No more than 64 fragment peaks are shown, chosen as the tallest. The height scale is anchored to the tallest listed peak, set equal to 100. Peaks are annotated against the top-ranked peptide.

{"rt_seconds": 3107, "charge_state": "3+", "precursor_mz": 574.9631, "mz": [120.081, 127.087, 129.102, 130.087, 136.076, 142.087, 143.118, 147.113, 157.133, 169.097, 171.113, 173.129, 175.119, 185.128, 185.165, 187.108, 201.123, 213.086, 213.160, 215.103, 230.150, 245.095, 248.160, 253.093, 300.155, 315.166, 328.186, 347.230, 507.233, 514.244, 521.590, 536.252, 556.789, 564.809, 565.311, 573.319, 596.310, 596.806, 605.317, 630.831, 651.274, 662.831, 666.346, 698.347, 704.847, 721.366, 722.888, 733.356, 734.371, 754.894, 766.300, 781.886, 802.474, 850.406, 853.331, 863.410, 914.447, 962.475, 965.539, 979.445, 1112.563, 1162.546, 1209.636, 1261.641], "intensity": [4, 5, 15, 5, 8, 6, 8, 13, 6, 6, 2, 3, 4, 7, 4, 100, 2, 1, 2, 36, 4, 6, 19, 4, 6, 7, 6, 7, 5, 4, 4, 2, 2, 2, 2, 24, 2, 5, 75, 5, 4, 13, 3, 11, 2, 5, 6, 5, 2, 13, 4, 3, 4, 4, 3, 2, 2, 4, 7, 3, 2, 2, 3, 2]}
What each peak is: [(147.113, "y_1 +K"), (248.160, "y_2 +T"), (347.230, "y_3 +V"), (802.474, "y_7"), (965.539, "y_8 +Y"), (1112.563, "y_9 +M[+15.9949]"), (556.789, "y_9^2"), (1209.636, "y_10 +P"), (605.317, "y_10^2"), (662.831, "y_11^2 +D"), (698.347, "y_12^2 +A"), (754.894, "y_13^2 +L"), (215.103, "b_2 +DV"), (328.186, "b_3 +L"), (514.244, "b_5 +AD"), (129.102, "y_1-H2O"), (130.087, "y_1-NH3"), (230.150, "y_2-H2O"), (573.319, "y_10-CH4SO^2"), (596.310, "y_10-H2O^2"), (596.806, "y_10-NH3^2"), (630.831, "y_11-CH4SO^2"), (666.346, "y_12-CH4SO^2"), (722.888, "y_13-CH4SO^2"), (187.108, "a_2"), (157.133, "int. LA-CO"), (173.129, "int. VT-CO"), (185.128, "int. LA"), (185.165, "int. VL-CO"), (201.123, "int. VT"), (213.086, "int. DP"), (213.160, "int. VL"), (245.095, "int. PM[+15.9949]"), (300.155, "int. LAD"), (136.076, "imm Y")]
Candidate: DVLADPM[+15.9949]YNNKVVTK - 99%
Mods: oxidation on M7
Calculated monoisotopic mass: 1721.8658 Da
Explained intensity: 80%
Bonds covered: 10 of 14
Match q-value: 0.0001
Observed mass: 1721.867 Da
Stretches of unproven order: D1-V2, N9-V12

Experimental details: The sample was digested using trypsin.